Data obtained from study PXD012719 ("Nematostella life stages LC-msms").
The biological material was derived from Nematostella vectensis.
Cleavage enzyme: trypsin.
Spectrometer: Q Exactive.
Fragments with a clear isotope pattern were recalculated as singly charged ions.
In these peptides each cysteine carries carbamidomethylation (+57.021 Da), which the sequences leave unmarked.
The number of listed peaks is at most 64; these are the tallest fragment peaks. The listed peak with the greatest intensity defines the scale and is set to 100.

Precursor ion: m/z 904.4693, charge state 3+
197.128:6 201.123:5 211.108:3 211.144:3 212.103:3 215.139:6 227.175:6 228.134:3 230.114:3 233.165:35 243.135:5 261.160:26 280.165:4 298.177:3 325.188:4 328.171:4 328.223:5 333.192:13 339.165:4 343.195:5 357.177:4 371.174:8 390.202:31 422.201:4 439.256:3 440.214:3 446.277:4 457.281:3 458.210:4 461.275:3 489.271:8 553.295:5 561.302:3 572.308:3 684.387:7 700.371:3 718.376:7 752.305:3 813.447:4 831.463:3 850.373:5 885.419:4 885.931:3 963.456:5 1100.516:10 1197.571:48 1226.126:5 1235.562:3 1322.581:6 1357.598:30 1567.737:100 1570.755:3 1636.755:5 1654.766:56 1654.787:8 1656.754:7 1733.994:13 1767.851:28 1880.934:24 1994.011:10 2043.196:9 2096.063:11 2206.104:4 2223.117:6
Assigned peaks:
* 197.128 = internal TL-H2O
* 201.123 = internal LS
* 211.144 = internal PI
* 212.103 = internal QT-H2O
* 215.139 = internal TL
* 227.175 = internal LL
* 228.134 = internal VQ
* 230.114 = internal QT
* 233.165 = a2
* 243.135 = internal IE
* 261.160 = b2
* 280.165 = internal LSP-H2O
* 298.177 = internal LSP
* 325.188 = internal QTL-H2O
* 328.223 = internal TLL
* 333.192 = y2
* 339.165 = internal EVQ-H2O
* 343.195 = internal QTL
* 357.177 = internal EVQ
* 371.174 = internal PIC
* 390.202 = b3
* 446.277 = y3
* 461.275 = a4
* 489.271 = b4
* 561.302 = y4
* 700.371 = b6-H2O
* 718.376 = b6
* 752.305 = internal PHLCED
* 813.447 = b7-H2O
* 831.463 = b7
* 850.373 = y6
* 963.456 = y7
* 1100.516 = y8
* 1197.571 = y9
* 1226.126 = y20 2+
* 1357.598 = y10
* 1567.737 = y12
* 1636.755 = y13-H2O
* 1654.766 = y13
* 1767.851 = y14
* 1880.934 = y15
* 1994.011 = y16
* 2206.104 = y18-NH3
* 2223.117 = y18
Rank 1: FIEVQTLLLSPICPHLCEDIWK
Conf.: secure
Mods: only the fixed ones
Calculated monoisotopic mass: 2710.3863 Da
Source protein: Leucine--tRNA ligase (NEMVEDRAFT_v1g107236, A7S771)
Position in protein: 113-134
Taxon: Nematostella vectensis
Residues whose order the peaks leave open: F1-I2, Q5-T6, P11-I12, C17-E18, W21-K22